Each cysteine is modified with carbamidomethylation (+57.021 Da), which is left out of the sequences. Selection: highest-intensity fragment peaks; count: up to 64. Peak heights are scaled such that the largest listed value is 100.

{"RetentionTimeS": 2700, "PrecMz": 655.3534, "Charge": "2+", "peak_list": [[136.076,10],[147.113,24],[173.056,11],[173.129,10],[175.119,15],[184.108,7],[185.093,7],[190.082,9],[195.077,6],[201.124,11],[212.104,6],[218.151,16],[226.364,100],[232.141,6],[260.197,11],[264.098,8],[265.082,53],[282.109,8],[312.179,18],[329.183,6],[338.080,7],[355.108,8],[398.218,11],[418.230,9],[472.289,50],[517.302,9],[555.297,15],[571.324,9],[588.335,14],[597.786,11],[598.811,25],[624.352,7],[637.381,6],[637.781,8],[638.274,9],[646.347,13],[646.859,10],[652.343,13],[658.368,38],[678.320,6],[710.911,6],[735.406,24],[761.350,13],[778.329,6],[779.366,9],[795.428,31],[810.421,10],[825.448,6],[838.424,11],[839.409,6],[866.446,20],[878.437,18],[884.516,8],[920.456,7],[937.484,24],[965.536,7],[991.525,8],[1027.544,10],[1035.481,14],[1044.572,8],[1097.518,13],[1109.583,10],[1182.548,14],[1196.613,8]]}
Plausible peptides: {"LSGSGLHWPLSR": "99%"}
Mass error: -1.2 ppm
Bonds covered: 7 of 11
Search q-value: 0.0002
Taxon: Homo sapiens
Measured neutral mass: 1308.692 Da
Interpreted peaks: 472.289 y4+, 658.368 y5+, 795.428 y6+, 598.811 y11++, 175.119 y1+, 555.297 y10++, 646.347 p-H2O++, 652.343 b7+, 838.424 b8+, 201.124 b2+, 398.218 y6++, 173.129 a2+, 1109.583 y10+, 1196.613 y11+, 965.536 y8+, 624.352 a7+
Likely interfering peptide: NPCAMFAAGEIK/2 at m/z 654.81, with 147.113 y1+, 212.104 b2+, 260.197 y2+, 517.302 y5+, 588.335 y6+, 735.406 y7+, 866.446 y8+, 937.484 y9+, 1097.518 y10+

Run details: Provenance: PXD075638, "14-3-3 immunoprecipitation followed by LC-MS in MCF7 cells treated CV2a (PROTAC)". Sampled organism(s): Homo sapiens. Sample conditions: strain: MCF7; material: cells; extract: pan-14-3-3 immunoprecipitation. Proteins were digested with trypsin. Fragmentation was carried out by HCD, with Orbitrap Exploris 480 as the instrument.